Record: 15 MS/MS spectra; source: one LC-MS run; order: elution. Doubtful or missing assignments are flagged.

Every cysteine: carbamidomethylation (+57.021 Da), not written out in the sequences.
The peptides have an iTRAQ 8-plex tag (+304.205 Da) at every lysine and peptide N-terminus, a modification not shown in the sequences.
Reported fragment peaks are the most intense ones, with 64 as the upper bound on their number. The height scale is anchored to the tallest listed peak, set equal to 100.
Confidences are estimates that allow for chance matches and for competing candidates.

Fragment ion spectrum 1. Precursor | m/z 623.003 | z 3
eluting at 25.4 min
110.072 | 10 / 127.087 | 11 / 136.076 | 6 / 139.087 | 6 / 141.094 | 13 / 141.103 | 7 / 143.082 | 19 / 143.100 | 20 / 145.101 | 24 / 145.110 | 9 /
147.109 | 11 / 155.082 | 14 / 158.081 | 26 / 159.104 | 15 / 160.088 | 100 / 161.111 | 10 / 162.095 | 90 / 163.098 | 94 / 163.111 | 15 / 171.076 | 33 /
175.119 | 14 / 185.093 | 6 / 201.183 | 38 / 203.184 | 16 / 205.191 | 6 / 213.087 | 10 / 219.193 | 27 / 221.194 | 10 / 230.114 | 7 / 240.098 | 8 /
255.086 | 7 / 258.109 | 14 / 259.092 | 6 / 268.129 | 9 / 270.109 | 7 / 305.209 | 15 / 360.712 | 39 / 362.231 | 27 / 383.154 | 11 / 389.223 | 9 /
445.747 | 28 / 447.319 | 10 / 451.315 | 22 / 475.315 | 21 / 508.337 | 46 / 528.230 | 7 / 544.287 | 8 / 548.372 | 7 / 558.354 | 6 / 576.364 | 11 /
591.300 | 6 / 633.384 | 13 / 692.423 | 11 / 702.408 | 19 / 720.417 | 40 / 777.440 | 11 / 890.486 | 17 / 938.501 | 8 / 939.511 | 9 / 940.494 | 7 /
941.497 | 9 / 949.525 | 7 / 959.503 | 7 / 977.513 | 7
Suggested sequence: GLTGSP[Oxidation]GSP[Oxidation]GPDGK
Chance of being right: 0.50
Could also be: none
Assignments:
451.315,y1
508.337,y2
360.712,y4++
777.440,y5
389.223,y5++
445.747,y6++
362.231,b1
475.315,b2
576.364,b3
633.384,b4
720.417,b5
890.486,b7
977.513,b8
558.354,b3-H2O
702.408,b5-H2O
959.503,b8-H2O
447.319,a2
548.372,a3
692.423,a5
949.525,a8
240.098,internal GSP[Oxidation]-H2O
258.109,internal GSP[Oxidation]
268.129,internal P[Oxidation]GP
270.109,internal GPD
383.154,internal P[Oxidation]GPD
305.209,cleaved tag

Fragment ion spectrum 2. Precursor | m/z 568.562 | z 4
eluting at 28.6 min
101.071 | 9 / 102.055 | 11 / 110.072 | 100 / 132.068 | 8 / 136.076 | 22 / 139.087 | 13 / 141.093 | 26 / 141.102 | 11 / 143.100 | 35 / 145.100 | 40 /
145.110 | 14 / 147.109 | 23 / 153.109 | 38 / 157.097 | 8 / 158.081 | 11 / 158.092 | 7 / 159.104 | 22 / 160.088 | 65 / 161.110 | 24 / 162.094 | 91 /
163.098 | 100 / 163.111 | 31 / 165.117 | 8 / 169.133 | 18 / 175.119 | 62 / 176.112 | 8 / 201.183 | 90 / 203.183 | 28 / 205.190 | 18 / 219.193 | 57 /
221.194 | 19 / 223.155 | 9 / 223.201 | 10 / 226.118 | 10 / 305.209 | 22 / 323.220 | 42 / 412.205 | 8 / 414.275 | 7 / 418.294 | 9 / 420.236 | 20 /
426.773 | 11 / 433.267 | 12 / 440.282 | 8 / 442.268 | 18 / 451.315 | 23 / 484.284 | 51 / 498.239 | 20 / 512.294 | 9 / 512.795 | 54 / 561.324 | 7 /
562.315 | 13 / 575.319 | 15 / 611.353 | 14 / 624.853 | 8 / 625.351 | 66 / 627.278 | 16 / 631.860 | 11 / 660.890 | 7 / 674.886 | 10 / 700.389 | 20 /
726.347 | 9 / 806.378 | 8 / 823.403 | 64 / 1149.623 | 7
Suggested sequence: DKDGPQVVPVEGHER via the M+1 peak
Chance of being right: 0.99
Could also be: none
Assignments:
175.119,y1
498.239,y4
627.278,y5
726.347,y6
823.403,y7
412.205,y7++
420.236,b1
426.773,b2++
484.284,b3++
512.795,b4++
561.324,b5++
625.351,b6++
674.886,b7++
158.092,y1-NH3
806.378,y7-NH3
101.071,imm. Q
102.055,imm. E
110.072,imm. H
305.209,cleaved tag

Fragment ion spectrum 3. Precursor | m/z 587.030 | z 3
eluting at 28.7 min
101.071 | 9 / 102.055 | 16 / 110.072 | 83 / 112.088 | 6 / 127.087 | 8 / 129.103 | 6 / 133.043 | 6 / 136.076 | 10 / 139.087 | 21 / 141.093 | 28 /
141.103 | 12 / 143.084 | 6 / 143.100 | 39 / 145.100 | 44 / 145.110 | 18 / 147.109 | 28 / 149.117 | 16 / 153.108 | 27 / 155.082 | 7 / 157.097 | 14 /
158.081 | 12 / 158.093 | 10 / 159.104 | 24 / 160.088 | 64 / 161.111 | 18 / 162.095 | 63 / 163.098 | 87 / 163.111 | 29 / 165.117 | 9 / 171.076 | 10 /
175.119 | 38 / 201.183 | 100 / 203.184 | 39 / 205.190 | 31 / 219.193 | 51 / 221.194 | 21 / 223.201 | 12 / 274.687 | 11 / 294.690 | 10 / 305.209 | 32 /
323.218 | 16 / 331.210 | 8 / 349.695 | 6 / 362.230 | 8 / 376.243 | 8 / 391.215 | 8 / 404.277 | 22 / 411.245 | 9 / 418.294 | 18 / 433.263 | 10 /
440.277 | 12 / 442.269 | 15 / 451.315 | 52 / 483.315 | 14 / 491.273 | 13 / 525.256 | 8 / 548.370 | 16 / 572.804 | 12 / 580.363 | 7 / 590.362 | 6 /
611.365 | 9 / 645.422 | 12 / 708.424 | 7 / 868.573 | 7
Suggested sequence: unassigned

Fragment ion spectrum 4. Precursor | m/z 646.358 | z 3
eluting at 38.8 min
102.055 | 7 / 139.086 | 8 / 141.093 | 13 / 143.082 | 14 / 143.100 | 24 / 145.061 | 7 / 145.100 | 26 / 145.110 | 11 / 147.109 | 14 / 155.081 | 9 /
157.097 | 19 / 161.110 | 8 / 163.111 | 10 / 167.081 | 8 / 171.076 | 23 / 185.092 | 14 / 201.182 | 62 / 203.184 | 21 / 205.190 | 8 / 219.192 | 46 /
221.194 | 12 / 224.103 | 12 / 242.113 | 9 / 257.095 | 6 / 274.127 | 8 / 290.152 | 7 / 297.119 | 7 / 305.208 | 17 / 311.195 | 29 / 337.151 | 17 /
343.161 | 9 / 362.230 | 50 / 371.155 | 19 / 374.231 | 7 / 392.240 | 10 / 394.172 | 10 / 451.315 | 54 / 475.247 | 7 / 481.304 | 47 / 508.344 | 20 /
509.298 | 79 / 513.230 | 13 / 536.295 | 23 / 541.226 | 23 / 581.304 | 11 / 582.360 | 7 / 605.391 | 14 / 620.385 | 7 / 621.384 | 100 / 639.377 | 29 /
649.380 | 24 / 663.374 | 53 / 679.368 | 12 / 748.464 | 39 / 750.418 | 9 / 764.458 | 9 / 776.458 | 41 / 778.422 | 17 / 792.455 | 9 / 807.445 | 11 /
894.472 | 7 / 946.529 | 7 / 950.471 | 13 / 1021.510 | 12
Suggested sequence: GFPGLP[Oxidation]GPSGEP[Oxidation]GK
Chance of being right: 0.70
Could also be: none
Assignments:
451.315,y1
508.344,y2
621.384,y3
311.195,y3++
750.418,y4
807.445,y5
894.472,y6
581.304,y9++
362.230,b1
509.298,b2
663.374,b4
776.458,b5
946.529,b7
481.304,a2
748.464,a5
143.082,internal P[Oxidation]G-CO
145.061,internal SG
155.081,internal PG
157.097,internal PS-CO
167.081,internal PS-H2O
171.076,internal P[Oxidation]G
185.092,internal PS
224.103,internal GPS-H2O
242.113,internal GPS
371.155,internal PSGE
541.226,internal P[Oxidation]GPSGE
102.055,imm. E
305.208,cleaved tag

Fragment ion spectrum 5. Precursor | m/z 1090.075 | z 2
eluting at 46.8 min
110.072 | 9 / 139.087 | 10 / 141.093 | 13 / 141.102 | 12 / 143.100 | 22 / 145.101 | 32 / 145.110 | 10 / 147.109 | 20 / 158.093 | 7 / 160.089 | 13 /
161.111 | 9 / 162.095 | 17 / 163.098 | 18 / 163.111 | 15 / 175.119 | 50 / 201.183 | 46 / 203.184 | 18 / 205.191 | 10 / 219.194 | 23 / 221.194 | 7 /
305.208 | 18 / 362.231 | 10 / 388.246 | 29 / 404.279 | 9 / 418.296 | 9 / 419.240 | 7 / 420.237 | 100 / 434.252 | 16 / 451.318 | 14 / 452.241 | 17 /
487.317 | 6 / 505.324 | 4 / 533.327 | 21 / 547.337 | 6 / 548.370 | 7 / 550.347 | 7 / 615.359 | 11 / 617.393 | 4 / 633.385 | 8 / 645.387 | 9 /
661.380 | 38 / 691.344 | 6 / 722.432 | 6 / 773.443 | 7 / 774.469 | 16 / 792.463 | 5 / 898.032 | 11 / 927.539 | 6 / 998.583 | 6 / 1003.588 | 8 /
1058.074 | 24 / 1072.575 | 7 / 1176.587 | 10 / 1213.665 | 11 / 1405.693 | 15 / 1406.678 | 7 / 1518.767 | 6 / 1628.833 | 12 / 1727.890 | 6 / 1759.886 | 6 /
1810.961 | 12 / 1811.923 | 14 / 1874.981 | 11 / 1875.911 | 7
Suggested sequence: M[Oxidation]VSAQESQAQAILQQAR
Chance of being right: 0.85
Could also be: none
Assignments:
175.119,y1
615.359,y5
927.539,y8
998.583,y9
1213.665,y11
1628.833,y15
1727.890,y16
452.241,b1
158.093,y1-NH3
487.317,b2-CH4SO
645.387,b4-CH4SO
773.443,b5-CH4SO
1058.074,p-CH4SO++

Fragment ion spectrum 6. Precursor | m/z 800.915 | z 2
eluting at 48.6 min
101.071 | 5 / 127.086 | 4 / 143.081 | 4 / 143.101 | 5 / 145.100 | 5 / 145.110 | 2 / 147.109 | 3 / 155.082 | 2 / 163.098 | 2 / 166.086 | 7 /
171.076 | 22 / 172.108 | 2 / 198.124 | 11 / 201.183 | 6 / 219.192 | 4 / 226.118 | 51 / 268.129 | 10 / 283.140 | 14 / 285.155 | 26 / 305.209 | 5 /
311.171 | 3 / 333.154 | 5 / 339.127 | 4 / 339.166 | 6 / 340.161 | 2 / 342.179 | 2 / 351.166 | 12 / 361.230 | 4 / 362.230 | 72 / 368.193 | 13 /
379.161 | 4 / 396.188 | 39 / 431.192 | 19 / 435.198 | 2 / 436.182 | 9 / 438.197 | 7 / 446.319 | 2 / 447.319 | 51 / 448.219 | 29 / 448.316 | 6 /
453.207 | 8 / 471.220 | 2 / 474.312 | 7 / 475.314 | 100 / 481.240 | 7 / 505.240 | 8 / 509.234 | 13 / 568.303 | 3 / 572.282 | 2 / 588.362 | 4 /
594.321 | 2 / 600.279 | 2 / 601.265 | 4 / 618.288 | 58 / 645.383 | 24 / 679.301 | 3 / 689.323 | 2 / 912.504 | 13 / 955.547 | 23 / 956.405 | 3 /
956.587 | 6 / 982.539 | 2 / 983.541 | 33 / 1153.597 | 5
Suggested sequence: GLP[Oxidation]GPP[Oxidation]GP[Oxidation]QGESR
Chance of being right: 0.25
Could also be: none
Assignments:
448.219,y4
689.323,y6
362.230,b1
475.314,b2
588.362,b3
645.383,b4
912.504,b7
1153.597,b9
431.192,y4-NH3
447.319,a2
268.129,internal P[Oxidation]GP
438.197,internal P[Oxidation]GPP[Oxidation]G
509.234,internal PP[Oxidation]GP[Oxidation]Q
101.071,imm. Q
305.209,cleaved tag

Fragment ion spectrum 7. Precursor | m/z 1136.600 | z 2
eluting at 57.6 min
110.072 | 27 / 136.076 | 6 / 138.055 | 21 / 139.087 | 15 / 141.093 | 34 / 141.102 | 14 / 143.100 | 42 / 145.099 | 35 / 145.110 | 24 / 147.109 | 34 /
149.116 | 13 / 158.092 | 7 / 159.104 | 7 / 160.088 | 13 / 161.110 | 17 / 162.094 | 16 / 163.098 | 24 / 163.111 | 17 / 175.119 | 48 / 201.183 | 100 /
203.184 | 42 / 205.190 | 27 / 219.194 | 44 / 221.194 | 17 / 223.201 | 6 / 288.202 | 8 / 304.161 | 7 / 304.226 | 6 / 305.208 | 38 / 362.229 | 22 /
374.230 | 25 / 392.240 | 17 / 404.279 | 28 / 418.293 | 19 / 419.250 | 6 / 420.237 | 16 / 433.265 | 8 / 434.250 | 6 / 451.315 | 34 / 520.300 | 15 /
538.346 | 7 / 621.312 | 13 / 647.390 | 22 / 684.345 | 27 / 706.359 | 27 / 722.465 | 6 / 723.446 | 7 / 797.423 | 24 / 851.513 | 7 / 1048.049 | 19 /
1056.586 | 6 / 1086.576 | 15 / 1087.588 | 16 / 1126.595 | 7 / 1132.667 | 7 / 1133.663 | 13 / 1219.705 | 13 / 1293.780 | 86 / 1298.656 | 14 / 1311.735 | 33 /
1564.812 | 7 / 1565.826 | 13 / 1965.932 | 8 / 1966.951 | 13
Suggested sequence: GSAADSEESPAIEAIHLLR via the M+2 peak
Chance of being right: 0.99
Could also be: none
Assignments:
175.119,y1
288.202,y2
538.346,y4
722.465,y6
851.513,y7
1132.667,y10
1219.705,y11
1564.812,y14
362.229,b1
520.300,b3
706.359,b5
158.092,y1-NH3
1126.595,p-H2O++
110.072,imm. H
1133.663,y10 iso1
1565.826,y14 iso1

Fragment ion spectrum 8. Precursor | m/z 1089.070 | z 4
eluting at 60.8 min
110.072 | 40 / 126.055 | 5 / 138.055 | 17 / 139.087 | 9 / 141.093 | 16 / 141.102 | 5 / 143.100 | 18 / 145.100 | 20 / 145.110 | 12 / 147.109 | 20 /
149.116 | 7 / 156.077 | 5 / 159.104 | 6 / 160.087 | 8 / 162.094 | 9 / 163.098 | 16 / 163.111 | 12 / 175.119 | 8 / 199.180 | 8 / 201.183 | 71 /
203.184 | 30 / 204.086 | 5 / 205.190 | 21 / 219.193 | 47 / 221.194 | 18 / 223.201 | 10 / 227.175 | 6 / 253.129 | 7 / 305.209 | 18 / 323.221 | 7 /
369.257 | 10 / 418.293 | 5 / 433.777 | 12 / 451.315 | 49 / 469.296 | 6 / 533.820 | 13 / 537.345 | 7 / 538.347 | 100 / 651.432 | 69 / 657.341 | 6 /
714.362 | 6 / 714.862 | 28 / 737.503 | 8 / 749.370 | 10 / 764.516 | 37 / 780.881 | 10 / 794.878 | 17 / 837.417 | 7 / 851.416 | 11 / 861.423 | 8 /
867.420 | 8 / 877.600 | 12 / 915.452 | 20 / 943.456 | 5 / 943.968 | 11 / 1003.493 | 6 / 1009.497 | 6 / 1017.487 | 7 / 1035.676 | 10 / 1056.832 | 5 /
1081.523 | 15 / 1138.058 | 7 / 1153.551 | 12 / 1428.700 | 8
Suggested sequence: KEAESCDCLQGFQLTHSLGGGTGSGMGTLLISK via the M+1 peak
Chance of being right: 0.50
Could also be: KEAESCDCLQGFQLTHSLGGGTGSGMGTLLLSK via the M+1 peak (0.50)
Assignments, taking the likeliest candidate:
451.315,y1
538.347,y2
651.432,y3
764.516,y4
877.600,y5
1035.676,y7
737.503,b1
369.257,b1++
433.777,b2++
469.296,b3++
533.820,b4++
657.341,b6++
1428.700,b7
714.862,b7++
794.878,b8++
851.416,b9++
915.452,b10++
943.968,b11++
1017.487,b12++
1081.523,b13++
1138.058,b14++
867.420,b17+++
199.180,internal LL-CO
227.175,internal LL
110.072,imm. H
305.209,cleaved tag

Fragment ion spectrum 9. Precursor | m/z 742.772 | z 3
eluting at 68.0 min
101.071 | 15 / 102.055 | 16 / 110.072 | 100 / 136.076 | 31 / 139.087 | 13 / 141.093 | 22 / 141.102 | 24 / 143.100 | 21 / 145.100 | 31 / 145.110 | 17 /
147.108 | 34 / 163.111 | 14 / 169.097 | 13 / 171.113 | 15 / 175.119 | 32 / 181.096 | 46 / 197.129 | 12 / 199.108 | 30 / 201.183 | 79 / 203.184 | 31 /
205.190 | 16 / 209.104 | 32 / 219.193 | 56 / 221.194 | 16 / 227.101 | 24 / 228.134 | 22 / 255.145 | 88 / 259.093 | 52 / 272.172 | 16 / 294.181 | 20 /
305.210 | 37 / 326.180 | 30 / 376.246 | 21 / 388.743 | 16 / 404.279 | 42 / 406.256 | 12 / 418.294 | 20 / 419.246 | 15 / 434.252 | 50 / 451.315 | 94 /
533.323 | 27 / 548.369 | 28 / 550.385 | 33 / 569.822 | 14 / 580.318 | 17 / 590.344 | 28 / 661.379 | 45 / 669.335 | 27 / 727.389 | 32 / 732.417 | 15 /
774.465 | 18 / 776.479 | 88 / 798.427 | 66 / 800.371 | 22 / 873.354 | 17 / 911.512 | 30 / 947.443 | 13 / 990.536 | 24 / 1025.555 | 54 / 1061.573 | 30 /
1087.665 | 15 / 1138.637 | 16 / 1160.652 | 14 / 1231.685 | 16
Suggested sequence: TSSFALNLPTLPEVK via the M+1 peak
Chance of being right: 0.99
Could also be: none
Assignments:
451.315,y1
550.385,y2
776.479,y4
388.743,y4++
1087.665,y7
406.256,b1
580.318,b3
727.389,b4
798.427,b5
911.512,b6
1025.555,b7
1138.637,b8
102.055,imm. E
305.210,cleaved tag

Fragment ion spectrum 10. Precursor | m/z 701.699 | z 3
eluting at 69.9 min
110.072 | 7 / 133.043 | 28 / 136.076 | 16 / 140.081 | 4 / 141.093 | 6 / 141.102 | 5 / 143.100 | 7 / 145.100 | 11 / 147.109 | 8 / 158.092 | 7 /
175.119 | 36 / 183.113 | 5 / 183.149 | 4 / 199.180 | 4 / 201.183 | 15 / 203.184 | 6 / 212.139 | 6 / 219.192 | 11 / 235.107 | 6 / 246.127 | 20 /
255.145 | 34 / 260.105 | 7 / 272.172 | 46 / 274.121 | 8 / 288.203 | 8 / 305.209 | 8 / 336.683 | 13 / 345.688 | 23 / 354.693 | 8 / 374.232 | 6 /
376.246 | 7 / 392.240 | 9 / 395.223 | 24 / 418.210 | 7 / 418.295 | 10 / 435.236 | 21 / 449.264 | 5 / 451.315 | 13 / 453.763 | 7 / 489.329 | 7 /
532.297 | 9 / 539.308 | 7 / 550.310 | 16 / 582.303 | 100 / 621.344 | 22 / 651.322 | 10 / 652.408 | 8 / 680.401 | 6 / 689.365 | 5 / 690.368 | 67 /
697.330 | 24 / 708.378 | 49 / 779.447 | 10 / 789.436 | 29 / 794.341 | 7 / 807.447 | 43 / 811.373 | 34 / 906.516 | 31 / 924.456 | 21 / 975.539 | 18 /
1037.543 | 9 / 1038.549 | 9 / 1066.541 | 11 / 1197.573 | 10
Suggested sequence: SGTASVVCLLNN[Deamidated]FYPR
Chance of being right: 0.99
Could also be: none
Assignments:
175.119,y1
272.172,y2
435.236,y3
582.303,y4
697.330,y5
811.373,y6
924.456,y7
1037.543,y8
1197.573,y9
392.240,b1
449.264,b2
550.310,b3
621.344,b4
708.378,b5
807.447,b6
906.516,b7
1066.541,b8
158.092,y1-NH3
255.145,y2-NH3
418.210,y3-NH3
794.341,y6-NH3
532.297,b3-H2O
690.368,b5-H2O
789.436,b6-H2O
1038.549,a8
246.127,internal CL-CO
260.105,internal VC
274.121,internal CL
133.043,imm. C(cam)
136.076,imm. Y

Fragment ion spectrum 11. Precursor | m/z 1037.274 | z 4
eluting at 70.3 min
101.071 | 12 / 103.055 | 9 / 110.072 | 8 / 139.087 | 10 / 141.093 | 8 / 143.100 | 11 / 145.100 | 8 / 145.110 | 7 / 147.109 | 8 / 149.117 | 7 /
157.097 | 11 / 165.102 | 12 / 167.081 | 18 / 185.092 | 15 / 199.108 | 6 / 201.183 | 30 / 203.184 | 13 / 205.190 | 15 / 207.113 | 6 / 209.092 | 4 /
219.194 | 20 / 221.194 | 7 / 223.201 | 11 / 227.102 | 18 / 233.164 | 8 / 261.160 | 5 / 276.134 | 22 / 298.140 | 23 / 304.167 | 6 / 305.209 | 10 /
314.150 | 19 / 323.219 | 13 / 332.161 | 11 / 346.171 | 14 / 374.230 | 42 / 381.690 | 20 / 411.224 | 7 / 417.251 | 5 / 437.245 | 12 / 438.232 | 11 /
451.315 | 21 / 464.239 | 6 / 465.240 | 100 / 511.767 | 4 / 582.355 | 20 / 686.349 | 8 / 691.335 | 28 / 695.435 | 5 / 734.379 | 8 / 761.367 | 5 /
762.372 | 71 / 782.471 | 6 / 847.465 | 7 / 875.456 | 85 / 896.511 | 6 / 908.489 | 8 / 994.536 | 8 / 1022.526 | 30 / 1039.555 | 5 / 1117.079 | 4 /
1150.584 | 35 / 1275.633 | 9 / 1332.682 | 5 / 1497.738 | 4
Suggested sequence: FRCPEALFQPSFLGMESCGIHETTFNSIMK via the M+3 peak
Chance of being right: 0.60
Could also be: none
Assignments:
451.315,y1
582.355,y2
695.435,y3
782.471,y4
896.511,y5
101.071,imm. Q
110.072,imm. H
305.209,cleaved tag

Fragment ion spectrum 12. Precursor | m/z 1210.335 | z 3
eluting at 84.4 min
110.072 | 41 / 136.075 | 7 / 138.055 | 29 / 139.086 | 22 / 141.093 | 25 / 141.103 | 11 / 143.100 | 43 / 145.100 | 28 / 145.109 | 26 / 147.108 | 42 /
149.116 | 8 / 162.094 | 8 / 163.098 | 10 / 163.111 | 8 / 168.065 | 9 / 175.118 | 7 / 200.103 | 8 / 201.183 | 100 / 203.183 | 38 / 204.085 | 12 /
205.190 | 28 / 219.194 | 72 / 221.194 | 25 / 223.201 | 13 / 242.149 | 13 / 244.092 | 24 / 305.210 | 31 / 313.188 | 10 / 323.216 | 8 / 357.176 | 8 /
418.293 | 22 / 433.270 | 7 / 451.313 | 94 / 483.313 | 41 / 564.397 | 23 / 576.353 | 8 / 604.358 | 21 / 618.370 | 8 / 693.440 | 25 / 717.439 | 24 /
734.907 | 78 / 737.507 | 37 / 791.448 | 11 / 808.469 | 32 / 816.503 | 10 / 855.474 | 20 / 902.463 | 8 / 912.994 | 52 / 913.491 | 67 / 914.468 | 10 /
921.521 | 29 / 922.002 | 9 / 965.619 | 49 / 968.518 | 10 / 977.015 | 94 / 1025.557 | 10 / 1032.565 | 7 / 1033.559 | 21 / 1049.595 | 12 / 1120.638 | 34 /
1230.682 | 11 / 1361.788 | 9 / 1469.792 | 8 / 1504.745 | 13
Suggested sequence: KLDGETTDLQDQIAELQAQIDELK via the M+2 peak
Chance of being right: 0.99
Could also be: none
Assignments:
451.313,y1
564.397,y2
693.440,y3
808.469,y4
1049.595,y6
1120.638,y7
1361.788,y9
737.507,b1
965.619,b3
483.313,b3++
576.353,b5++
734.907,b8++
791.448,b9++
855.474,b10++
912.994,b11++
977.015,b12++
1033.559,b13++
1032.565,y6-NH3
1230.682,y8-H2O
968.518,b12-NH3++
200.103,internal QA
242.149,internal LQ
244.092,internal QD
357.176,internal DLQ
305.210,cleaved tag
913.491,b11++ iso1

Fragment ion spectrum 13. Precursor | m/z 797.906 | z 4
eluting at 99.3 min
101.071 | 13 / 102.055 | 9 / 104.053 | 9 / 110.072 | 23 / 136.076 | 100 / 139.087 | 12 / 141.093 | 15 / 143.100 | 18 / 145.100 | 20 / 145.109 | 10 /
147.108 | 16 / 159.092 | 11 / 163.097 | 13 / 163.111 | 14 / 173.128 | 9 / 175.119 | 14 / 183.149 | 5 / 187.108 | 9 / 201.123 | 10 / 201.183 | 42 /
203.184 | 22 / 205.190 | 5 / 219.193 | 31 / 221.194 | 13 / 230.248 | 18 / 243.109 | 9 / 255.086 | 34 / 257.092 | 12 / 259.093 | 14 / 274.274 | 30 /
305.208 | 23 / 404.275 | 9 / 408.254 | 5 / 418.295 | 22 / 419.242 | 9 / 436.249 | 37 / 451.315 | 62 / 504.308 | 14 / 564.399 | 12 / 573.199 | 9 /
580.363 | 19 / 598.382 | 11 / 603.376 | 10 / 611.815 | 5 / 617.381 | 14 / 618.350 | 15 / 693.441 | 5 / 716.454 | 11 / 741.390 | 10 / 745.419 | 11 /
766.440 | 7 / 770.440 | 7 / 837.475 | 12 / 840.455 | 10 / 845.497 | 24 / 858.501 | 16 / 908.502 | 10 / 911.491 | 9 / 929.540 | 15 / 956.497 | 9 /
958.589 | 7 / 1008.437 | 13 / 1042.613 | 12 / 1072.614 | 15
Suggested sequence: LCYVALDFEQEMATVASSSSLEK via the M+2 peak
Chance of being right: 0.70
Could also be: LCYVALDFEQ[Deamidated]EMATVASSSSLEK via the M+1 peak (0.15)
Assignments, taking the likeliest candidate:
451.315,y1
580.363,y2
693.441,y3
418.295,b1
741.390,b3
840.455,b4
911.491,b5
101.071,imm. Q
102.055,imm. E
104.053,imm. M
136.076,imm. Y

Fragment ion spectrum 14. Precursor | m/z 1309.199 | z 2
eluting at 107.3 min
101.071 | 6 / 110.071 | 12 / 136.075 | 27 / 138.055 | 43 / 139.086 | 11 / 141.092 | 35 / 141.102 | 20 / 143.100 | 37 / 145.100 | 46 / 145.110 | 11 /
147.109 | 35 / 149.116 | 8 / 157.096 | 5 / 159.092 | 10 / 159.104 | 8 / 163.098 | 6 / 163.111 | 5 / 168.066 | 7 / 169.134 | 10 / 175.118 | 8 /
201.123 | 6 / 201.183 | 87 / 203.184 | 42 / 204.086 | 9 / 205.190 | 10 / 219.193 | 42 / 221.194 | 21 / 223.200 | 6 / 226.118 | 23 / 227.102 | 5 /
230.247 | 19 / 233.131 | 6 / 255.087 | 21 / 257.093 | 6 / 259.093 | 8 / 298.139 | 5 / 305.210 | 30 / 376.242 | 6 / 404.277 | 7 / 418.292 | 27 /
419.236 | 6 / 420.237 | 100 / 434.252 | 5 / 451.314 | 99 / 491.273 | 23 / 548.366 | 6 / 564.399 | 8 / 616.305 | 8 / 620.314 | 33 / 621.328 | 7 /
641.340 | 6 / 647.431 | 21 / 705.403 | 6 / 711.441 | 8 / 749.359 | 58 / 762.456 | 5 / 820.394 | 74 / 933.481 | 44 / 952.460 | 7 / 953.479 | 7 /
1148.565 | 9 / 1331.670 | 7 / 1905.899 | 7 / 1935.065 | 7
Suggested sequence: DAEEAISQTIDTIVDM[Oxidation]IK via the M+1 peak
Chance of being right: 0.99
Could also be: none
Assignments:
451.314,y1
564.399,y2
711.441,y3
420.237,b1
491.273,b2
620.314,b3
749.359,b4
820.394,b5
933.481,b6
1148.565,b8
647.431,y3-CH4SO
101.071,imm. Q
305.210,cleaved tag

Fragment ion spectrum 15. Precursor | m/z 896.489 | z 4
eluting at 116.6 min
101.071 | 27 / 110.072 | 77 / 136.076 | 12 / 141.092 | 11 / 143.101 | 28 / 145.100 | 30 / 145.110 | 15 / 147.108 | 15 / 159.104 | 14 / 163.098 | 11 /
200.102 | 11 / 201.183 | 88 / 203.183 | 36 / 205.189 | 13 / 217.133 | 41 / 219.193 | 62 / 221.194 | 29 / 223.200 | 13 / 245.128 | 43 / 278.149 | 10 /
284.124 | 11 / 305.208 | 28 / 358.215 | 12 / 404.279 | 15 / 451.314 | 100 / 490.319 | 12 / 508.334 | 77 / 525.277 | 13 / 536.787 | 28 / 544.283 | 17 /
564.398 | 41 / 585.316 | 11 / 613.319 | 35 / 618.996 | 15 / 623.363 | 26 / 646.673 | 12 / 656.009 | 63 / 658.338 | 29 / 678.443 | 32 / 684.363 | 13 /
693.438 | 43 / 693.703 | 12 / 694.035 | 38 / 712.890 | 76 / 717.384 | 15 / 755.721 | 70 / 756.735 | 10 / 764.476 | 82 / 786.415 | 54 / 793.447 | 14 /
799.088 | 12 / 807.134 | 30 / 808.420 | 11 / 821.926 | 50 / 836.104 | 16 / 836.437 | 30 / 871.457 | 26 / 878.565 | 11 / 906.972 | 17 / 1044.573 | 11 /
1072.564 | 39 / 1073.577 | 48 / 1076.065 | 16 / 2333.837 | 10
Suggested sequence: KLEGDASDFHEQ[Deamidated]IADLQAQIAELK
Chance of being right: 0.55
Could also be: KLEGDASDFHEQIADLQAQIAELK via the M+1 peak (0.20); KLEGDASDFHEQIADLQ[Deamidated]AQIAELK (0.05)
Assignments, taking the likeliest candidate:
451.314,y1
564.398,y2
693.438,y3
764.476,y4
490.319,b3++
712.890,b8++
613.319,b11+++
101.071,imm. Q
110.072,imm. H
305.208,cleaved tag

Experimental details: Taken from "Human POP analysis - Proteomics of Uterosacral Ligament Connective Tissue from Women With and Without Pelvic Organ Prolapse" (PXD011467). The sample is from Homo sapiens. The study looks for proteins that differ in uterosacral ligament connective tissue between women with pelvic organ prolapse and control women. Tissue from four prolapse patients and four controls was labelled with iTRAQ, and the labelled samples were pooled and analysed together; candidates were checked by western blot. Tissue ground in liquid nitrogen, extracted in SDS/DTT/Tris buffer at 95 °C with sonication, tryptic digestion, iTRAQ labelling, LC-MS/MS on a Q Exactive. Experimental condition: material: uterosacral ligament connective tissue. Protease used: trypsin. Measurements were performed with Q Exactive as the instrument.